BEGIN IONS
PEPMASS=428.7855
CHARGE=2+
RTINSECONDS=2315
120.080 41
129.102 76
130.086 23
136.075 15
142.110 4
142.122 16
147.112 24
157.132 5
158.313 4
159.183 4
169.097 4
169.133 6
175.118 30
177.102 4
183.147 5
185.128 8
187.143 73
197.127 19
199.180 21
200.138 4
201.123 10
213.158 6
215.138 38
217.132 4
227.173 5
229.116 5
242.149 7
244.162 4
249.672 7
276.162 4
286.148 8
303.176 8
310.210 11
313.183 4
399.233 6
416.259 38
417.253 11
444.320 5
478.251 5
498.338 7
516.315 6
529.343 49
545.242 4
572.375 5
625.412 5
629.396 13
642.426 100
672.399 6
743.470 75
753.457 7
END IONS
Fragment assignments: 175.118 = y1, 303.176 = y2, 416.259 = y3, 529.343 = y4, 642.426 = y5, 743.470 = y6, 215.138 = b2, 286.148 = y2-17, 399.233 = y3-17, 197.127 = b2-18, 310.210 = b3-18, 187.143 = a2, 199.180 = int(LI-28), 227.173 = int(LI), 242.149 = int(LQ)
Peptide matches:
- ITLILQR: 0.99
Mods: none
Chemical formula: C39H73N11O10
Monoisotopic mass: 855.5542 Da
Mass error: +2.6 ppm
Source protein: Vacuolar protein sorting-associated protein 52 homolog (vps-52, G5EFV8)
Neutral mass: 855.556 Da

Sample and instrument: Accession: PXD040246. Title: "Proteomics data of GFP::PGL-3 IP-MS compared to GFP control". The biological material was derived from Caenorhabditis elegans. Sample conditions: material: embryos; treatment: heat stress (26 °C); extract: GFP-Trap immunoprecipitation. Cleavage enzyme: trypsin. Acquisition details: instrument Orbitrap Exploris 480, fragmentation HCD.